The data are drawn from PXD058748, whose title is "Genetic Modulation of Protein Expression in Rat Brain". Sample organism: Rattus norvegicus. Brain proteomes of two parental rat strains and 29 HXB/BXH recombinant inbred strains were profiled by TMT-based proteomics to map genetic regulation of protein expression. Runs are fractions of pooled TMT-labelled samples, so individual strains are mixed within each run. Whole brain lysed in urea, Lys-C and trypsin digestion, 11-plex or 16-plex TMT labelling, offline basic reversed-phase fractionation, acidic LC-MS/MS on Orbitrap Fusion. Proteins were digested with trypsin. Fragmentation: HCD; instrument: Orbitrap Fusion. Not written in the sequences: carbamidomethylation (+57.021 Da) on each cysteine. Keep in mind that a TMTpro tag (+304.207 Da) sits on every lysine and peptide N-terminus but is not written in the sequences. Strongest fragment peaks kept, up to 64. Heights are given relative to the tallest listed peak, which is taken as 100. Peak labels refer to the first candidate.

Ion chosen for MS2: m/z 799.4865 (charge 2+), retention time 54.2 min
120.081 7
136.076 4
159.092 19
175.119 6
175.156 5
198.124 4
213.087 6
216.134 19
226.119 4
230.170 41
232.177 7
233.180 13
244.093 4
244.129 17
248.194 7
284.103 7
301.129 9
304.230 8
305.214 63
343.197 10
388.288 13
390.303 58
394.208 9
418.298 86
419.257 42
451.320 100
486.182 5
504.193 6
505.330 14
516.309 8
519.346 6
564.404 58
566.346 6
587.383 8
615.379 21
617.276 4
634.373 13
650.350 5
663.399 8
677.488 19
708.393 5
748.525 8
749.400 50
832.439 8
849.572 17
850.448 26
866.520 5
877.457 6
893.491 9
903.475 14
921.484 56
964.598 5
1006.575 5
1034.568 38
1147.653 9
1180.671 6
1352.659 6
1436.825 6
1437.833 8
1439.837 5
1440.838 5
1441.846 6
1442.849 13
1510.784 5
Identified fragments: 305.214 -> whole tag | 390.303 -> a(1) | 418.298 -> b(1) | 451.320 -> y(1) | 505.330 -> b(2) | 564.404 -> y(2) | 634.373 -> b(3) | 677.488 -> y(3) | 748.525 -> y(4) | 749.400 -> b(4) | 832.439 -> b(5)-H2O | 849.572 -> y(5) | 850.448 -> b(5) | 893.491 -> a(6) | 903.475 -> b(6)-H2O | 921.484 -> b(6) | 964.598 -> y(6) | 1006.575 -> a(7) | 1034.568 -> b(7) | 1147.653 -> b(8) | 1180.671 -> y(8)
Best hit: ISEDTAILK
Estimated confidence: secure
Lower-ranked matches: nothing close
Elemental formula: C59[13C]14H126N12[15N]4O22
Matched intensity: 62%